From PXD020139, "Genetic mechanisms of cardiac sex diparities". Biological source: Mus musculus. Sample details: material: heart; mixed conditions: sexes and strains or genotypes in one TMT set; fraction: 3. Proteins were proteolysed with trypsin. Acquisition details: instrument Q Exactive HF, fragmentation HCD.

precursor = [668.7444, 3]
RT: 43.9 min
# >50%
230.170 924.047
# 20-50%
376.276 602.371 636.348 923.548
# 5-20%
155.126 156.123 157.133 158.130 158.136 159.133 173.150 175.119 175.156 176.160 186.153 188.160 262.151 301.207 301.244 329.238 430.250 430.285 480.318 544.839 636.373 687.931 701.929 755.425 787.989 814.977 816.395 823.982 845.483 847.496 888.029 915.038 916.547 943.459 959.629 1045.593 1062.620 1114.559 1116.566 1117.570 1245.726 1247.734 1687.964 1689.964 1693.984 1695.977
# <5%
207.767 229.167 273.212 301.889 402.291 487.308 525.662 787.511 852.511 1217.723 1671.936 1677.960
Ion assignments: 376.276 y1+, 602.371 y3+, 959.629 y4+, 480.318 y4++, 544.839 y5++, 1217.723 y6+, 787.989 y7++, 525.662 y7+++, 852.511 y8++, 301.207 b1+, 430.250 b2+, 787.511 b3+, 916.547 b4+, 1045.593 b5+, 701.929 b6++, 814.977 b8++, 487.308 y2-H2O+, 273.212 a1+, 230.170 tag ion
Matches:
1. (+229.16)-AEK(+229.16)EEK(+229.16)PEK(+229.16)	99%
Chemical formula: C78[13C]16H158N16[15N]4O26; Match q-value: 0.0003; Protein match: Triadin (Trdn, E9Q9K5); Protein positions: 149-157; Taxon: Mus musculus; Precursor neutral mass: 2003.211 Da; Residues the ladder does not order: P7-E8